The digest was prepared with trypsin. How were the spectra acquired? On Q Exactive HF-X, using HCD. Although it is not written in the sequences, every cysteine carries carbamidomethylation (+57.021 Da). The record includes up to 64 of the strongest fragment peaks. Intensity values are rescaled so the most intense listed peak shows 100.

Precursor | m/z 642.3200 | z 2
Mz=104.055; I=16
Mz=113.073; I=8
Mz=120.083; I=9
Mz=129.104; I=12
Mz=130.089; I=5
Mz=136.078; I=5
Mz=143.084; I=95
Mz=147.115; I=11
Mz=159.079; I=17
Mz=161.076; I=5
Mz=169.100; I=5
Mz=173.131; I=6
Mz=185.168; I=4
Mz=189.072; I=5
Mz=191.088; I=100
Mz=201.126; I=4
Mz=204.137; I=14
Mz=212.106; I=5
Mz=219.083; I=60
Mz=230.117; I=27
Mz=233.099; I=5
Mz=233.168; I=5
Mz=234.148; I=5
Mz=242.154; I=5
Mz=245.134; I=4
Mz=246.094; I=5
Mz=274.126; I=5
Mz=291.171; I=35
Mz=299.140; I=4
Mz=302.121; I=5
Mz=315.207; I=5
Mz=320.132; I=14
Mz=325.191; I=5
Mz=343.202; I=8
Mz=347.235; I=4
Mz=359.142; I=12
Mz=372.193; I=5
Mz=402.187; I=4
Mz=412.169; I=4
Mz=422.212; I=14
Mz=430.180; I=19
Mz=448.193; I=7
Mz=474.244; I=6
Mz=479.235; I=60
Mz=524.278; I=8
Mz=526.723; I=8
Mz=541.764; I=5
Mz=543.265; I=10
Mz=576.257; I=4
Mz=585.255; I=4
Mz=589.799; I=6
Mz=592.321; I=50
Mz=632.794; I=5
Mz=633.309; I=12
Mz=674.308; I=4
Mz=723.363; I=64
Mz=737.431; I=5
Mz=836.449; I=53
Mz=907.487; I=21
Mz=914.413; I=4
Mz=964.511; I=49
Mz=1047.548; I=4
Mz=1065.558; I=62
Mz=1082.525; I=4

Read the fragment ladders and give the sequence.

A neutral mass of 1282.625 Da follows from the precursor at m/z 642.3200 with charge 2+.

The y series is read from the C-terminus and starts from water plus a proton (19.018):
y1 147.115: +128.097 = K
y2 204.137: +57.022 = G
y3 291.171: +87.034 = S
y4 422.212: +131.041 = M
y5 479.235: +57.023 = G
y6 592.321: +113.086 = L/I
y7 723.363: +131.042 = M
y8 836.449: +113.086 = L/I
y9 907.487: +71.038 = A
y10 964.511: +57.024 = G
y11 1065.558: +101.047 = T
MH+ minus the last y ion: 218.07 = a mass that would fit A + M(+15.99), or M + S

b ladder from the N-terminus, baseline proton = 1.007:
b2 219.083: +218.076 = a mass that would fit A + M(+15.99), or M + S
b3 320.132: +101.049 = T
b? 448.193: +128.061 = a mass that would fit Q, or A + G

These steps get as far as [218.076]TGALMLGMSGK, leaving the gaps open. Each L may be isoleucine.

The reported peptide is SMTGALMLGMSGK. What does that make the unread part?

The gap of 218.076 is SM, calculated 218.073.
The whole peptide comes to 1282.608 Da, against 1282.625 measured.

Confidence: 99%
Peak identities: 147.12 y1, 204.14 y2, 291.17 y3, 422.21 y4, 479.24 y5, 592.32 y6, 723.36 y7, 836.45 y8, 907.49 y9, 964.51 y10, 1065.56 y11, 219.08 b2, 320.13 b3, 448.19 b5, 129.10 y1-18, 130.09 y1-17, 474.24 y10-17^2, 1047.55 y11-18, 524.28 y11-18^2, 589.80 y12-18^2, 302.12 b3-18, 359.14 b4-18, 430.18 b5-18, 543.27 b6-18, 674.31 b7-18, 191.09 a2, 633.31 prec-18^2, 159.08 TG internal, 161.08 GM-28 internal, 189.07 GM internal, 212.11 TGA-18 internal, 230.12 TGA internal, 233.10 MT internal, 242.15 GAL internal, 245.13 LM internal, 343.20 TGAL internal, 104.06 imm M